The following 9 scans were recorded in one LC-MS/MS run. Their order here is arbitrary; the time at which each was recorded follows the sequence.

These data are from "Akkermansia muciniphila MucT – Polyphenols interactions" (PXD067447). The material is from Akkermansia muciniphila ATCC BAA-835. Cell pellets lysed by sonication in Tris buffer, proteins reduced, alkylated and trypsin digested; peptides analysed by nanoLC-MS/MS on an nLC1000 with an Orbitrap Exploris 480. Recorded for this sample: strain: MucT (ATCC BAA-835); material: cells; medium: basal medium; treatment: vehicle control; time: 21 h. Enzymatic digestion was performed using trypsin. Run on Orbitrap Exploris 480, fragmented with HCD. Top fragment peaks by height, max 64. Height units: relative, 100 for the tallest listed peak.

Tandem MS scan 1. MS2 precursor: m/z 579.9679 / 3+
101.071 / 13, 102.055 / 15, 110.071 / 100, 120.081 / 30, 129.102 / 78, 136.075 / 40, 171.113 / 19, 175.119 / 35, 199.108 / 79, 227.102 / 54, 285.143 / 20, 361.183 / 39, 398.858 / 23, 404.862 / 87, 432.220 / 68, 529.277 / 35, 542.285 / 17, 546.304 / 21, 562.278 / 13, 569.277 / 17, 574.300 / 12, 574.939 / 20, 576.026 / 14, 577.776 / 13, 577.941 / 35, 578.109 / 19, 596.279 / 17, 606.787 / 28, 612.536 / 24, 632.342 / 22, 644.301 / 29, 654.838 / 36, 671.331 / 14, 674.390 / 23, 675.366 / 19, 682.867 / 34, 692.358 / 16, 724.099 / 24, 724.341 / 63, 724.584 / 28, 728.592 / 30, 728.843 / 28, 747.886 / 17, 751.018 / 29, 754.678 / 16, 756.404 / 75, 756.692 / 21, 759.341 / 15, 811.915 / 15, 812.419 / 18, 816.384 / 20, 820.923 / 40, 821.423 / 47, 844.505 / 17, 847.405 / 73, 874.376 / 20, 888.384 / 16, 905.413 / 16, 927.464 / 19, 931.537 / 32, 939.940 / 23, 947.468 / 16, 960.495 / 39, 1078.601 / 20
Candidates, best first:
1) PEFTNAFSGLKENRK: high, 99%
Explained peaks: y4 = 546.304 | y5 +K = 674.390 | y7 +GL = 844.505 | y8 +S = 931.537 | y9 +F = 1078.601 | y11^2 +NA = 632.342 | y12^2 +T = 682.867 | y13^2 +F = 756.404 | y14^2 +E = 820.923 | b2 +PE = 227.102 | y1-H2O = 129.102 | y4-NH3 = 529.277 | y13-NH3^2 = 747.886 | y14-H2O^2 = 811.915 | y14-NH3^2 = 812.419 | a2 = 199.108 | parent-NH3^3 = 574.300 | Imm-E = 102.055 | Imm-F = 120.081 | y14^2 isotope = 821.423
Retention time: 22.4 min

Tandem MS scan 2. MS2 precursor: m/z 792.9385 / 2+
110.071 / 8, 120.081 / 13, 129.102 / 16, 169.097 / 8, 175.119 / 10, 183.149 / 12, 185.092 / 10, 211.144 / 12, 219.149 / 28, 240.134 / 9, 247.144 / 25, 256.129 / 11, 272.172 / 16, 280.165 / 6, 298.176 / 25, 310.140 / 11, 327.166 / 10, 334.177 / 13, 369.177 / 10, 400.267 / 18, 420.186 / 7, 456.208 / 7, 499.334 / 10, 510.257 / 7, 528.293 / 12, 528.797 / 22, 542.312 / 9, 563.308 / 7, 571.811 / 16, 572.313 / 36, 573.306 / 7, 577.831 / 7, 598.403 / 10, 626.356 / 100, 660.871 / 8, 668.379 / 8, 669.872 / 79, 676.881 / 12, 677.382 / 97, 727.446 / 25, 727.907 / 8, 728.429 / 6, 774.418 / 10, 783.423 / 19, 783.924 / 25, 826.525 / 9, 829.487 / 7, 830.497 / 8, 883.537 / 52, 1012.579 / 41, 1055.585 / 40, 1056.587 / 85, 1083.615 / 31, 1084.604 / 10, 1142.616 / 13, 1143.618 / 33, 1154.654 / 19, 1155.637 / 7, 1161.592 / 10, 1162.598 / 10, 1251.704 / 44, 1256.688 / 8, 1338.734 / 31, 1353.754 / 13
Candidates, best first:
1) FVSPAAEGVEVVKPR: high, 99%
Explained peaks: y1 +R = 175.119 | y2 +P = 272.172 | y3 +K = 400.267 | y4 +V = 499.334 | y5 +V = 598.403 | y6 +E = 727.446 | y8 +GV = 883.537 | y9 +E = 1012.579 | y10 +A = 1083.615 | y10^2 = 542.312 | y11 +A = 1154.654 | y11^2 = 577.831 | y12 +P = 1251.704 | y12^2 = 626.356 | y13 +S = 1338.734 | y13^2 = 669.872 | b2 +FV = 247.144 | b3 +S = 334.177 | b6 +PAA = 573.306 | y13-H2O^2 = 660.871 | a2 = 219.149 | internal PA = 169.097 | internal SP = 185.092 | internal PAA = 240.134 | internal SPA = 256.129 | internal SPAA = 327.166 | internal PAAE = 369.177 | Imm-F = 120.081
Retention time: 22.8 min

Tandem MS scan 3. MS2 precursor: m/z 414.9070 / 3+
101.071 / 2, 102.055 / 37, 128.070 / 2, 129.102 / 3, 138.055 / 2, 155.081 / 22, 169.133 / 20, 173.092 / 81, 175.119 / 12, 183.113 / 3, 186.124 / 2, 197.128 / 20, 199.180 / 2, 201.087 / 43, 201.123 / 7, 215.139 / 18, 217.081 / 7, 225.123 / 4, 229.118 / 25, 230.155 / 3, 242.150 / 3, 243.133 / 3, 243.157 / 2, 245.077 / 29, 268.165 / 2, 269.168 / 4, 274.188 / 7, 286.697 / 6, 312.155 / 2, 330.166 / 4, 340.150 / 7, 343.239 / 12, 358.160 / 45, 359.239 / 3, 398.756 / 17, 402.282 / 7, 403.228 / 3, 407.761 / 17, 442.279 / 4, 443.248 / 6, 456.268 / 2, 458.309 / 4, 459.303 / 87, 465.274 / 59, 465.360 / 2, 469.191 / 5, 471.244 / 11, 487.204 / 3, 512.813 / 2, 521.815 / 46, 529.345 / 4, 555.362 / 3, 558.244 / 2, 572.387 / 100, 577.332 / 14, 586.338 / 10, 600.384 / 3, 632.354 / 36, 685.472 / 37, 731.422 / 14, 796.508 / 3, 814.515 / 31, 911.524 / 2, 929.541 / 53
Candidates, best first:
1) AEIDEILGKVR: high, 99%
Explained peaks: y1 +R = 175.119 | y2 +V = 274.188 | y3 +K = 402.282 | y4 +G = 459.303 | y4^2 = 230.155 | y5 +L = 572.387 | y5^2 = 286.697 | y6 +I = 685.472 | y6^2 = 343.239 | y7 +E = 814.515 | y7^2 = 407.761 | y8 +D = 929.541 | y8^2 = 465.274 | y9^2 +I = 521.815 | y10^2 +E = 586.338 | b2 +AE = 201.087 | b5 +IDE = 558.244 | y4-NH3 = 442.279 | y5-NH3 = 555.362 | y7-H2O = 796.508 | y7-H2O^2 = 398.756 | y8-H2O = 911.524 | y8-H2O^2 = 456.268 | y9-H2O^2 = 512.813 | y10-H2O^2 = 577.332 | a2 = 173.092 | internal GK = 186.124 | internal ID-CO = 201.123 | internal EI-CO = 215.139 | internal DE-CO = 217.081 | internal EI-H2O = 225.123 | internal ID = 229.118 | internal EI = 243.133 | internal DE = 245.077 | internal EID-H2O = 340.150 | internal EID = 358.160 | internal IDEI = 471.244 | internal EIDE = 487.204 | Imm-E = 102.055
Retention time: 29.5 min

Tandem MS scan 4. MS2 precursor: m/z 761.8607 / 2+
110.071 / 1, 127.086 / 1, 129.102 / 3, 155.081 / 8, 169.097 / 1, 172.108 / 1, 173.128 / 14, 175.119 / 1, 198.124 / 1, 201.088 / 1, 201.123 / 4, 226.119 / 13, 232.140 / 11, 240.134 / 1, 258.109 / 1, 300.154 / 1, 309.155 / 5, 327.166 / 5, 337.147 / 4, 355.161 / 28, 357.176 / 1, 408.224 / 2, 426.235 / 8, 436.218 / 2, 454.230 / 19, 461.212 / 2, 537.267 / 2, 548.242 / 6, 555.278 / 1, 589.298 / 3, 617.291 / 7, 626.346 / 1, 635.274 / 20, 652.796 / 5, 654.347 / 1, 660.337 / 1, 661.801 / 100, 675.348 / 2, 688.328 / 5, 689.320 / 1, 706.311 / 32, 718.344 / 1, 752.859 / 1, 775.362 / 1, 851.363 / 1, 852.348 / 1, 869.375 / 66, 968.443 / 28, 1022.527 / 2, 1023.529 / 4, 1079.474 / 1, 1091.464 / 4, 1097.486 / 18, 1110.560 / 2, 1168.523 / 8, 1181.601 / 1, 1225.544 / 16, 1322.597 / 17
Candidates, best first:
1) SLPGAEVYASSNDGR: high, 99%
Explained peaks: y1 +R = 175.119 | y2 +G = 232.140 | y4 +ND = 461.212 | y5 +S = 548.242 | y6 +S = 635.274 | y7 +A = 706.311 | y8 +Y = 869.375 | y9 +V = 968.443 | y10 +E = 1097.486 | y11 +A = 1168.523 | y12 +G = 1225.544 | y13 +P = 1322.597 | y13^2 = 661.801 | y14^2 +L = 718.344 | b2 +SL = 201.123 | b5 +PGA = 426.235 | b6 +E = 555.278 | b7 +V = 654.347 | y8-H2O = 851.363 | y8-NH3 = 852.348 | y10-H2O = 1079.474 | y13-H2O^2 = 652.796 | b5-H2O = 408.224 | b6-H2O = 537.267 | a2 = 173.128 | a7 = 626.346 | parent-H2O^2 = 752.859 | internal PG-CO = 127.086 | internal PG = 155.081 | internal AE = 201.088 | internal PGA = 226.119 | internal GAE = 258.109 | internal AEV = 300.154 | internal PGAE = 355.161 | internal GAEV = 357.176 | internal PGAEV = 454.230 | internal PGAEVY = 617.291
Retention time: 20.9 min

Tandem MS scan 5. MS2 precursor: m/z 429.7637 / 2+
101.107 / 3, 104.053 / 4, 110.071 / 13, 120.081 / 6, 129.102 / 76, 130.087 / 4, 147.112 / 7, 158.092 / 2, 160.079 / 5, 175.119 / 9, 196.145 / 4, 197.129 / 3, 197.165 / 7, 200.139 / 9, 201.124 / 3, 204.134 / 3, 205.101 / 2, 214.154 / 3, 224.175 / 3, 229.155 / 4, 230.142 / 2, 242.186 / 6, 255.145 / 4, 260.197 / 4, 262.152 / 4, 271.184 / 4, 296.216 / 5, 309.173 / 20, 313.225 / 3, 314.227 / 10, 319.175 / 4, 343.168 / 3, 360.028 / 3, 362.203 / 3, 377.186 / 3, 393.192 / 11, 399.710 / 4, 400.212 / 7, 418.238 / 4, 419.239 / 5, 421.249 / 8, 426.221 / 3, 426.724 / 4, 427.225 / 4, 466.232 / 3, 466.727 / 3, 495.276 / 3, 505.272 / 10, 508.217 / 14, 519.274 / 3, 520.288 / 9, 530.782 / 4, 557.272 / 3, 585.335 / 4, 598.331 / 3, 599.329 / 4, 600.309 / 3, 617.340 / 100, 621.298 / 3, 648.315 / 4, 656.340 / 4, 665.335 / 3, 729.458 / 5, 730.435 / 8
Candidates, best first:
1) KIPTFPR: high, 99%
Explained peaks: y1 +R = 175.119 | y3 +FP = 419.239 | y4 +T = 520.288 | y5 +P = 617.340 | y5^2 = 309.173 | b2 +KI = 242.186 | y1-NH3 = 158.092 | y2-NH3 = 255.145 | y5-H2O = 599.329 | y5-NH3 = 600.309 | b2-H2O = 224.175 | a1 = 101.107 | parent-NH3^2 = 421.249 | Imm-F = 120.081
Further peaks fit a co-eluting peptide: QAHTLNIDMSR (3+), giving y2 = 262.152 | y3 = 393.192 | y4 = 508.217 | y5 = 621.298 | b6 = 665.335
Retention time: 17.5 min

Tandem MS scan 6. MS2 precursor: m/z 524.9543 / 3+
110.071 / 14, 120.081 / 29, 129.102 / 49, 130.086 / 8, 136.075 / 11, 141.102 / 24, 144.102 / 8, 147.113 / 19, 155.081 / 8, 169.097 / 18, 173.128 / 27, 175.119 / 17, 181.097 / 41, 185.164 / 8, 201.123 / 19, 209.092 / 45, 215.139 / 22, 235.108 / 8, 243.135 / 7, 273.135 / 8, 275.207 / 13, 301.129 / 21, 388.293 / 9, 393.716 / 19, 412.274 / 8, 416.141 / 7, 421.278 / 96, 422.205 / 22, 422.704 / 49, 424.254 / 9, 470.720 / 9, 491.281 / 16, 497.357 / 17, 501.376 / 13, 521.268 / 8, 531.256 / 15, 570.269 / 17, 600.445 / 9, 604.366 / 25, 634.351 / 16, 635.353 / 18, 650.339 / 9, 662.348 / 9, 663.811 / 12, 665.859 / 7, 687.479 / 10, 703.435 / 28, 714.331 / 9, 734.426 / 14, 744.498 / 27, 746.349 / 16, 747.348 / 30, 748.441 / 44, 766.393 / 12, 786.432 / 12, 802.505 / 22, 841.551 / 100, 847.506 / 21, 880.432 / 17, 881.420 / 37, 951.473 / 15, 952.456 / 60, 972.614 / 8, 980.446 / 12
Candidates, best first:
1) LENDEGIVVLSKEK: high, 98%
Explained peaks: y1 +K = 147.113 | y4 +SKE = 491.281 | y5 +L = 604.366 | y6 +V = 703.435 | y7 +V = 802.505 | y9 +GI = 972.614 | y12^2 +NDE = 665.859 | b2 +LE = 243.135 | y1-H2O = 129.102 | y1-NH3 = 130.086 | b9-H2O = 951.473 | b9-NH3 = 952.456 | a2 = 215.139
Retention time: 22.3 min

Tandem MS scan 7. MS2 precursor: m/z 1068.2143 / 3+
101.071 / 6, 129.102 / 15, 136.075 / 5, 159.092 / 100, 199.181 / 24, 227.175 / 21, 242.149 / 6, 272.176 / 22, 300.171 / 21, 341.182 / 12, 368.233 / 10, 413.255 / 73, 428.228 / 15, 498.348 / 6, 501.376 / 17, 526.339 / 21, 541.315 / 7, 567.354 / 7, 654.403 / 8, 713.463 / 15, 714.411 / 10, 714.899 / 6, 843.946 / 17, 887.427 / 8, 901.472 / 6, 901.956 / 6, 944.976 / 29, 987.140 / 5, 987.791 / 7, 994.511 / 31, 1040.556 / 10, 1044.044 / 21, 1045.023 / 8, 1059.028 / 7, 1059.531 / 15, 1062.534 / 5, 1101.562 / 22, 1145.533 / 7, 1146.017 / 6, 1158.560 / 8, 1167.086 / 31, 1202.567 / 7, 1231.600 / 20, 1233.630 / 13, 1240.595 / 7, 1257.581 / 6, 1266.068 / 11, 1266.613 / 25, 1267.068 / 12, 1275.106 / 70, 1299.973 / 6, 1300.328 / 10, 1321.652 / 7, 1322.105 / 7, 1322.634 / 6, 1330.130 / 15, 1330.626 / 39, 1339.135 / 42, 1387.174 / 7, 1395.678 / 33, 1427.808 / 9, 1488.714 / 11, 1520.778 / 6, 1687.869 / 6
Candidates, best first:
1) LLWLQSEMDVVSDGSDGDRLAAMPDKILK: high, 99%
Explained peaks: y4 = 501.376 | y6 +PD = 713.463 | y13 = 1427.808 | y13^2 = 714.411 | y16^2 +GSD = 843.946 | y17^2 +D = 901.472 | y18^2 +S = 944.976 | y19^2 +V = 994.511 | y20^2 +V = 1044.044 | y21^2 +D = 1101.562 | y22^2 +M = 1167.086 | y23^2 +E = 1231.600 | y24^2 +S = 1275.106 | y25^2 +Q = 1339.135 | y26^2 +L = 1395.678 | y27^2 +W = 1488.714 | b2 +LL = 227.175 | b3 +W = 413.255 | b4 +L = 526.339 | b5 +Q = 654.403 | y1-H2O = 129.102 | y22-NH3^2 = 1158.560 | y24-NH3^2 = 1266.613 | y25-H2O^2 = 1330.130 | y25-NH3^2 = 1330.626 | y26-NH3^2 = 1387.174 | a2 = 199.181 | a4 = 498.348 | parent-NH3^3 = 1062.534 | internal LQ = 242.149 | internal LW-CO = 272.176 | internal LW = 300.171 | internal PDK = 341.182 | internal WLQ = 428.228 | internal LWLQ = 541.315 | internal PDKIL = 567.354 | Imm-Q = 101.071 | Imm-W = 159.092
Retention time: 42.5 min

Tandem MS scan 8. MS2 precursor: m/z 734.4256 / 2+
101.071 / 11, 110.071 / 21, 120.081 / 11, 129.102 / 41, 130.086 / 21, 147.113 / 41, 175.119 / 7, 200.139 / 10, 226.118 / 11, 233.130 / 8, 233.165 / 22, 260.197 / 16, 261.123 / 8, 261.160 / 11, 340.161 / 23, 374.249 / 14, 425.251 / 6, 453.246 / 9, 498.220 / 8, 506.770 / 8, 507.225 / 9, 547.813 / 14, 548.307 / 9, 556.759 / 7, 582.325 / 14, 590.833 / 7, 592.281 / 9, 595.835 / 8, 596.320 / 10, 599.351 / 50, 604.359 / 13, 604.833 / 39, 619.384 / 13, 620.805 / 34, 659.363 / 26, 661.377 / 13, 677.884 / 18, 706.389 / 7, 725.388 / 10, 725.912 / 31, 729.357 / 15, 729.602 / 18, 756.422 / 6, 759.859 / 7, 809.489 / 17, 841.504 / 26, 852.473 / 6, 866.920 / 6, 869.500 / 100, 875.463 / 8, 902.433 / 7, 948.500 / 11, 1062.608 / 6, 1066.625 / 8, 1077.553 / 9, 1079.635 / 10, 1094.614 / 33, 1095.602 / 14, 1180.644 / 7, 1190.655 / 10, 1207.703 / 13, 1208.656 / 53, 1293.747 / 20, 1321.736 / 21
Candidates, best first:
1) LFQNRPLPQNIK: high, 99%
Explained peaks: y1 +K = 147.113 | y2 +I = 260.197 | y5 +PQN = 599.351 | y7 +PL = 809.489 | y9 +NR = 1079.635 | y10 +Q = 1207.703 | y11^2 +F = 677.884 | b2 +LF = 261.160 | b5 +QNR = 659.363 | b6 +P = 756.422 | b7 +L = 869.500 | b9 +PQ = 1094.614 | b9^2 = 547.813 | b10 +N = 1208.656 | b10^2 = 604.833 | b11 +I = 1321.736 | b11^2 = 661.377 | y1-H2O = 129.102 | y1-NH3 = 130.086 | y5-NH3 = 582.325 | y9-NH3 = 1062.608 | b7-NH3 = 852.473 | b10-H2O = 1190.655 | b10-NH3^2 = 596.320 | a2 = 233.165 | a7 = 841.504 | a9 = 1066.625 | a11 = 1293.747 | parent-NH3^2 = 725.912 | internal PQ = 226.118 | internal PQN = 340.161 | internal LPQN = 453.246 | Imm-Q = 101.071 | Imm-F = 120.081
Retention time: 19.6 min

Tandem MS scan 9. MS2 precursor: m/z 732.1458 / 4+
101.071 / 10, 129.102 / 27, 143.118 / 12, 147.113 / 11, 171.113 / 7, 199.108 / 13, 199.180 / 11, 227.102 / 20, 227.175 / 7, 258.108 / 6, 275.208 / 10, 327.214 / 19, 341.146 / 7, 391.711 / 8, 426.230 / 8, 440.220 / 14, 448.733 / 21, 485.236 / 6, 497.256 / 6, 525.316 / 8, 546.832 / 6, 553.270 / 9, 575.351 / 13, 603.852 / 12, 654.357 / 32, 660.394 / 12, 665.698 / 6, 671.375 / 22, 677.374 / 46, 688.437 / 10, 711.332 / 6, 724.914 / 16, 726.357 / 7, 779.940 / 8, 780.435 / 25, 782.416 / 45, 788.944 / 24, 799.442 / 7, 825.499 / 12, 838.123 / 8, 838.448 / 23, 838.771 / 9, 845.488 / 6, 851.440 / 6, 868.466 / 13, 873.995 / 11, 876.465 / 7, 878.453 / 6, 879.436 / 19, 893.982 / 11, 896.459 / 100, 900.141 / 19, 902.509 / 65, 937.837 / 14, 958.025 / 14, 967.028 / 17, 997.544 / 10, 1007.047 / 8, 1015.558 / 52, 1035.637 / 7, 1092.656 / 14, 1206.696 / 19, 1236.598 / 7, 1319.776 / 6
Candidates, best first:
1) AVRPTEQNPEGGIQEINGPIHISNVKK: high, 99%
Explained peaks: y1 +K = 147.113 | y2 +K = 275.208 | y5 +SNV = 575.351 | y6 +I = 688.437 | y7 +H = 825.499 | y9 +PI = 1035.637 | y10 +G = 1092.656 | y10^2 = 546.832 | y11 +N = 1206.696 | y11^2 = 603.852 | y12 +I = 1319.776 | y12^2 = 660.394 | y13^2 +E = 724.914 | y14^2 +Q = 788.944 | y15^2 +I = 845.488 | y16^2 +G = 873.995 | y17^2 +G = 902.509 | y18^2 +E = 967.028 | y19^2 +P = 1015.558 | y19^3 = 677.374 | b2 +AV = 171.113 | b3 +R = 327.214 | b5 +PT = 525.316 | b6 +E = 654.357 | b7 +Q = 782.416 | b7^2 = 391.711 | b8 +N = 896.459 | b8^2 = 448.733 | b9^2 +P = 497.256 | b12 +EGG = 1236.598 | b24^3 = 851.440 | y1-H2O = 129.102 | y14-H2O^2 = 779.940 | y14-NH3^2 = 780.435 | y18-H2O^2 = 958.025 | y19-NH3^2 = 1007.047 | b8-H2O = 878.453 | b8-NH3 = 879.436 | b8-NH3^2 = 440.220 | b10-NH3^2 = 553.270 | a2 = 143.118 | a8 = 868.466 | internal PT = 199.108 | internal PE = 227.102 | internal EQ = 258.108 | internal NPE = 341.146 | internal QEIN = 485.236 | Imm-Q = 101.071
Retention time: 21.8 min